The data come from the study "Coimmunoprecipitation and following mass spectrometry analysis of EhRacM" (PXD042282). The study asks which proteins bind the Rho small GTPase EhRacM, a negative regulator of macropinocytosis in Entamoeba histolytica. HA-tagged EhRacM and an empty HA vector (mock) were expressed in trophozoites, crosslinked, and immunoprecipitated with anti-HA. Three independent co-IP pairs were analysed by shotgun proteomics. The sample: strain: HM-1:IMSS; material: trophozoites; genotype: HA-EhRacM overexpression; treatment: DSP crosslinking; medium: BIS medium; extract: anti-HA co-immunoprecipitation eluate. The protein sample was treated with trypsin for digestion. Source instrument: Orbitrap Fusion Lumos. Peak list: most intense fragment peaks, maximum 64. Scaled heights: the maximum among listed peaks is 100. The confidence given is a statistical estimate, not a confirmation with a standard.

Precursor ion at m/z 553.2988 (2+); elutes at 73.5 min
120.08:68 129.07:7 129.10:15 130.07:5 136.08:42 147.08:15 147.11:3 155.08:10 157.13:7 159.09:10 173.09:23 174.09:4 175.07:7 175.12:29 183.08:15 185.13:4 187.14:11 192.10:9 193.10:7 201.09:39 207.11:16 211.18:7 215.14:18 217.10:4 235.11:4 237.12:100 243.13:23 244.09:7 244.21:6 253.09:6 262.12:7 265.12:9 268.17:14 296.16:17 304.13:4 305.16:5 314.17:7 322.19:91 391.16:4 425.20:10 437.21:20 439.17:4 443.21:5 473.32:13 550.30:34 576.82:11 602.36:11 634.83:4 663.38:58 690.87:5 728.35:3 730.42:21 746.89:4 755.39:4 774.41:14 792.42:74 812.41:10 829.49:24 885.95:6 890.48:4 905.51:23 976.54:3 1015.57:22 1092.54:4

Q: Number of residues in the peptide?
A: The peptide is 9 residues long.

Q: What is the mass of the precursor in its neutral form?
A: The m/z less the proton mass (1.00728), all multiplied by 2, is 1104.583 Da.

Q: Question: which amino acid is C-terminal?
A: Arginine, i.e. R.

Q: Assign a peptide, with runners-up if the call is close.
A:
1. EAIELLDFR: secure, 99%

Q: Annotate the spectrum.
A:
* 175.12 = y1
* 322.19 = y2
* 437.21 = y3
* 550.30 = y4
* 663.38 = y5
* 792.42 = y6
* 905.51 = y7
* 976.54 = y8
* 201.09 = b2
* 314.17 = b3
* 443.21 = b4
* 305.16 = y2-NH3
* 774.41 = y6-H2O
* 183.08 = b2-H2O
* 296.16 = b3-H2O
* 425.20 = b4-H2O
* 173.09 = a2
* 157.13 = internal-AI-CO
* 185.13 = internal-AI
* 215.14 = internal-IE-CO
* 243.13 = internal-IE
* 120.08 = immonium F
Another precursor seems to contribute: TYSSFNELDHWVQEGLKR/4 at m/z 553.02, with b2 265.12, y4 473.32, y5 602.36, y6 730.42, y7 829.49, y8 1015.57